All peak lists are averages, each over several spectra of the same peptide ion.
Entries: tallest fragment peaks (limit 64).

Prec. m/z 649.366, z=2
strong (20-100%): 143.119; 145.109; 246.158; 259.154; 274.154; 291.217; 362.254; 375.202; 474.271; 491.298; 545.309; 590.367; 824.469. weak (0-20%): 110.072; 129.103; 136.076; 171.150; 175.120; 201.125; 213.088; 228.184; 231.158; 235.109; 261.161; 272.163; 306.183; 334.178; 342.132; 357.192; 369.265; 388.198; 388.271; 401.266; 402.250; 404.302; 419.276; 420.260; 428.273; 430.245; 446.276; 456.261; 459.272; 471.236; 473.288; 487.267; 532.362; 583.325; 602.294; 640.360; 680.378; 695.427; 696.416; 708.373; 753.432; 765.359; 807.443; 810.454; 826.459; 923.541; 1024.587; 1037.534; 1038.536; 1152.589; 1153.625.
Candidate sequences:
* (+144.10)-ETVAYVEAK(+144.10) [99%]
Mods: an iTRAQ 4-plex tag on the N-terminus and an iTRAQ 4-plex tag on K9
Calculated monoisotopic mass: 1296.7169 Da
Matched intensity: 63%
Order not fixed by the main ion series: none
Fragment annotation:
imm Y 136.076
cleaved tag 145.109
internal TV 201.125
internal AY 235.109
a1 246.158
internal TVA 272.163
b1 274.154
y1 291.217
internal VAY 334.178
b2-H2O 357.192
y2 362.254
b2 375.202
a3 446.276
b3-H2O 456.261
y3-H2O 473.288
b3 474.271
y3 491.298
b4 545.309
y4 590.367
prec-H2O(2+) 640.360
a5 680.378
b5 708.373
y5 753.432
b6 807.443
y6 824.469
y7 923.541
y8 1024.587

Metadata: Taxon: Plasmodium falciparum. Frag. method: HCD.